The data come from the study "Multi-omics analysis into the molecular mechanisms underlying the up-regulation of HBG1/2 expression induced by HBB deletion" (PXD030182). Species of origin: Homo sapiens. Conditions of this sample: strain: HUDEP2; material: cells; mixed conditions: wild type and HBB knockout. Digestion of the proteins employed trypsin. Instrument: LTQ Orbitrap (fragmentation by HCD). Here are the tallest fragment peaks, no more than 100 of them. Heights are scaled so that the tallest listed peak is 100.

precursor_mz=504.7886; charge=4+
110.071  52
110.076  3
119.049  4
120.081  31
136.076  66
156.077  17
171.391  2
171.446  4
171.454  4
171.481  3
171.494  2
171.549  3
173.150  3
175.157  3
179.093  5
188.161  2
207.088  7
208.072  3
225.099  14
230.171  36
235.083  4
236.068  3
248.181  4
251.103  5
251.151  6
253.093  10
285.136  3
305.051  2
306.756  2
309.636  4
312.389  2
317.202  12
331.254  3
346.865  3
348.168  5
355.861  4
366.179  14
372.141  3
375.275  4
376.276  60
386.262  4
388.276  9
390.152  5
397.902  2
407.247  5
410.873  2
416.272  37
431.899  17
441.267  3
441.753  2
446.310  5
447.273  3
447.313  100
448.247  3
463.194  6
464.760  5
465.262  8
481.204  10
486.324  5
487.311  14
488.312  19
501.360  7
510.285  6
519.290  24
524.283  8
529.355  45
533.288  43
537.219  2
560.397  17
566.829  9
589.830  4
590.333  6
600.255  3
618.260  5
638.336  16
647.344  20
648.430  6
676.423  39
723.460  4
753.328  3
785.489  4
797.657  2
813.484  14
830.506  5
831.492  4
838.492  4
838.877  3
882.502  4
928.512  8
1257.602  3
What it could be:
- (tmt)-SVIFHN(deam)HLDYLAK(tmt), probability 0.99
Monoisotopic mass: 2015.1246 Da; Mass error: +0.3 ppm; Intensity explained: 75%; Bond coverage: 12 of 12; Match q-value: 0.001; Protein's organism: Homo sapiens; Observed mass: 2015.125 Da
Matched peaks:
110.071 → immonium H
120.081 → immonium F
136.076 → immonium Y
225.099 → internal HN(deam)-CO
230.171 → tag ion
251.151 → internal HL
253.093 → internal HN(deam)
285.136 → internal FH
317.202 → b1
355.861 → b7³⁺
366.179 → internal N(deam)HL
376.276 → y1
388.276 → a2
390.152 → internal HN(deam)H
407.247 → b5²⁺
416.272 → b2
431.899 → b9³⁺
447.313 → y2
464.760 → b6²⁺
481.204 → internal N(deam)HLD
501.360 → a3
524.283 → b7-H2O²⁺
529.355 → b3
533.288 → b7²⁺
537.219 → internal FHN(deam)H
560.397 → y3
589.830 → b8²⁺
590.333 → b8²⁺ isotope
638.336 → b9-H2O²⁺
647.344 → b9²⁺
648.430 → a4
676.423 → b4
723.460 → y4
785.489 → a5
813.484 → b5
838.492 → y5
928.512 → b6